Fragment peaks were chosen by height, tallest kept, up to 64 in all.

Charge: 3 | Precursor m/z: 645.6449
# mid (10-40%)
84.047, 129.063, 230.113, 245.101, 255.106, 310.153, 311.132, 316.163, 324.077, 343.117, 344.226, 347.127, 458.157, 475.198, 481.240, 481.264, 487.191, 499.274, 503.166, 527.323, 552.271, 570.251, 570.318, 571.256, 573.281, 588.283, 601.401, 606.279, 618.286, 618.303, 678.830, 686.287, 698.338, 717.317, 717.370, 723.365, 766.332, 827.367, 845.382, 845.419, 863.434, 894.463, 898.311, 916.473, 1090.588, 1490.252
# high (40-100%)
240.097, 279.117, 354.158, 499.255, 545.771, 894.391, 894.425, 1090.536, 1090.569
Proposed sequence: EQLQAQM[+15.9949]PVFEDELNK, probability 0.90
Elemental formula: C83H131N21O30S
Calculated mass: 1933.9091 Da
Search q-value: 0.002
Observed mass: 1933.913 Da
Interpreted peaks:
230.11: a2
240.10: b2-H2O
475.20: int(QAQM[+15.9949])
481.24: b4-H2O
499.26: b4
545.77: y9(2+)
552.27: b5-H2O
618.30: y5
698.34: b6
827.37: b7-H2O
845.38: b7
894.43: y7
1090.54: y9

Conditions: Conditions of this sample: organism: Helicobacter pylori. The sample was digested using trypsin.